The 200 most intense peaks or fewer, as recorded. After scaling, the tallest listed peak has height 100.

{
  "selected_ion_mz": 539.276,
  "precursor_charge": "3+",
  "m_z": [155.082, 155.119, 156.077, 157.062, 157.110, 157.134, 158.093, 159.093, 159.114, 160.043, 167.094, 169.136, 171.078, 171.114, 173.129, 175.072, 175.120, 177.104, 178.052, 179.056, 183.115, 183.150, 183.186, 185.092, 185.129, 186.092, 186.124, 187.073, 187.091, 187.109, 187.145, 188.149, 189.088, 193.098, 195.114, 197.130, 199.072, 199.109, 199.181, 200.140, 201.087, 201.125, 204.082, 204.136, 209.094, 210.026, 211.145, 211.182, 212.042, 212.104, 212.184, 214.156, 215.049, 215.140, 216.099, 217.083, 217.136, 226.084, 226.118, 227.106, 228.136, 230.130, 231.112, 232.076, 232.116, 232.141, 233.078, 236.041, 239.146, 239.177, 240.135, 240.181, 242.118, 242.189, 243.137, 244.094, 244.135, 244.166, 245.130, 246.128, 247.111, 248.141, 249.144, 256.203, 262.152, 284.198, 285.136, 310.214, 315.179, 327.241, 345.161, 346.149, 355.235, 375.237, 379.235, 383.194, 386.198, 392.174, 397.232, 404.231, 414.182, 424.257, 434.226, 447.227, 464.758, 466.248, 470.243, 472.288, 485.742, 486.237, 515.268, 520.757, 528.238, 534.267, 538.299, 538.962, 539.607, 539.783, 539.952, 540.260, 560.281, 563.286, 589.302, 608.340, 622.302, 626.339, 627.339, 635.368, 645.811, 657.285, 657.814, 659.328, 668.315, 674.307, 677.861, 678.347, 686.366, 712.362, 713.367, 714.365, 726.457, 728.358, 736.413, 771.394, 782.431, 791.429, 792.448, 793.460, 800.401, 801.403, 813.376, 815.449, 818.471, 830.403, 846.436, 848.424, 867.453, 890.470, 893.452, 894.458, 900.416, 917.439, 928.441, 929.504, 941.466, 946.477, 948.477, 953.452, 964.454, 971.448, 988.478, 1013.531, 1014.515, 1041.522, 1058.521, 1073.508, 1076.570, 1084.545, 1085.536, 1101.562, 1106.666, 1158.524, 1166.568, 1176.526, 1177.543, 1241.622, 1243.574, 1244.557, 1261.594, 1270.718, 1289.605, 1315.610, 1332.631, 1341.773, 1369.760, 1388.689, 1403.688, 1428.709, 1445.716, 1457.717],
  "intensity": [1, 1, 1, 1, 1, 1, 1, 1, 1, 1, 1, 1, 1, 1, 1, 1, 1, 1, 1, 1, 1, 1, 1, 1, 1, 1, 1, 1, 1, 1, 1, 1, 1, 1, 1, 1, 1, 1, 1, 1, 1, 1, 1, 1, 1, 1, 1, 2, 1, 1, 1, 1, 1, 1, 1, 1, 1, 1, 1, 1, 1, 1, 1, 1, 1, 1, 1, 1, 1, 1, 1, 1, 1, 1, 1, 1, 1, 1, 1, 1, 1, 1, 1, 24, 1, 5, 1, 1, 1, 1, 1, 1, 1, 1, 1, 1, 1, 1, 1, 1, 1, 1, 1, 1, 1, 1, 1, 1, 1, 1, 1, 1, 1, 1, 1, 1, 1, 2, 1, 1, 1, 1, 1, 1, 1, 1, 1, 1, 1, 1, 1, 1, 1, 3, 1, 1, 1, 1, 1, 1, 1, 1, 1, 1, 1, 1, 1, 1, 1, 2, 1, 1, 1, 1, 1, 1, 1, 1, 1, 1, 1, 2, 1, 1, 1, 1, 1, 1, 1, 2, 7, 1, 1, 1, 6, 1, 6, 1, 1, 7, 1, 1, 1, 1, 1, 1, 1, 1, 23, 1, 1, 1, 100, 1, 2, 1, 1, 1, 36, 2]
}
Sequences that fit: {"[+57.0215]-LLAC[+57.0215]IASRPGQC[+57.0215]GR": "likely, 75%"}
Neutral mass: 1614.806 Da
Annotation:
1332.63,y12
1445.72,y13
256.20,a2
1261.59,y11
1101.56,y10
988.48,y9
284.20,b2
674.31,y6
971.45,y9-17
917.44,y8
175.12,y1
1315.61,y12-17
355.24,b3
232.08,AC[+57.0215] internal
900.42,y8-17
345.16,LAC[+57.0215] internal
830.40,y7
1244.56,y11-17
657.81,y12-18^2
813.38,y7-17
1084.55,y10-17
185.13,LA internal
158.09,y1-17
157.13,LA-28 internal
657.29,y6-17
515.27,b4
204.08,AC[+57.0215]-28 internal
1243.57,y11-18
327.24,a3
232.14,y2
315.18,ASR internal
392.17,y3
171.11,b1
155.08,PG internal
485.74,y9-18^2
157.11,y1-18
233.08,AC[+57.0215] internal M+1

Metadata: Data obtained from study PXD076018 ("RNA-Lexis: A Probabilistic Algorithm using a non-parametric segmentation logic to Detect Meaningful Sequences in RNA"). Sample: Homo sapiens. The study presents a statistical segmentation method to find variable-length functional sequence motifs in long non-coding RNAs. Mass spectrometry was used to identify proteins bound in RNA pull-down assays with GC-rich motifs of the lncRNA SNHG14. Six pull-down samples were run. Enzymatic digestion was performed using trypsin. Tandem mass spectra were obtained on Orbitrap Exploris 480. These are deconvoluted peaks, so an ion of higher charge, the precursor included, can appear at its 1+ m/z.